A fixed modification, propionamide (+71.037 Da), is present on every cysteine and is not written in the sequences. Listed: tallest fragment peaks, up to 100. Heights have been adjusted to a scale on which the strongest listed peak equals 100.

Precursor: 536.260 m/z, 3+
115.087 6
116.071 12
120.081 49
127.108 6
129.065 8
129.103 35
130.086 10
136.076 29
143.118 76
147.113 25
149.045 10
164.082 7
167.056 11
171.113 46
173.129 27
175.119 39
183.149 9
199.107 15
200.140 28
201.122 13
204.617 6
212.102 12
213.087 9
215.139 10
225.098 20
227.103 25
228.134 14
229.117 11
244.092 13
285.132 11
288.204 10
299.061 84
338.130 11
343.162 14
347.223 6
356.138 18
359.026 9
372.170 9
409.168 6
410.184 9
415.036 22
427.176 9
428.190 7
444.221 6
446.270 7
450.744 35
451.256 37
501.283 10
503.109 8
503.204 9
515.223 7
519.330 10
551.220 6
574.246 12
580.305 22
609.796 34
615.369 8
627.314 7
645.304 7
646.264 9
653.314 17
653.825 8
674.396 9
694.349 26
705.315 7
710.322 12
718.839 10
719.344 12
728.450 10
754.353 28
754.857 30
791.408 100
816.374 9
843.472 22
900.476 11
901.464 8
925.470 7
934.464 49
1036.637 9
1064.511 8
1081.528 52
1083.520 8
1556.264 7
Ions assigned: 175.119 y1, 288.204 y2, 580.305 y4, 694.349 y5, 791.408 y6, 934.464 y7, 1081.528 y8, 609.796 y9^2+, 653.314 y10^2+, 718.839 y11^2+, 754.353 y12^2+, 171.113 b2, 816.374 b7, 1064.511 y8-17, 710.322 y11-17^2+, 143.118 a2, 212.102 internal PN, 225.098 internal SH, 244.092 internal NE, 285.132 internal HF, 338.130 internal MSH-18, 356.138 internal MSH, 410.184 internal HFE(me)-18, 427.176 internal AMSH, 428.190 internal HFE(me), 503.204 internal MSHF, 515.223 internal SHFE(me), 120.081 imm. F, 136.076 imm. Y, 719.344 y11^2+ 13C, 754.857 y12^2+ 13C
Best candidate: VAMSHFE(me)PNEYIR
Chance of being right: 0.90
Not ruled out: nothing close
Backbone bonds with an ion: 11 of 12
From protein: Aconitate hydratase, mitochondrial (ACO2, P20004)
Location: 32-44
Taxon: Bos taurus

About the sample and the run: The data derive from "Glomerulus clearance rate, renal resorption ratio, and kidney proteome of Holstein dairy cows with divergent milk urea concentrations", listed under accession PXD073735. Species sampled: Bos taurus. Experimental condition: strain: German Holstein; material: kidney cortex and medulla; medium: total mixed ration, 15% crude protein. The proteins were cleaved with trypsin. What were the spectra measured on? Q Exactive HF.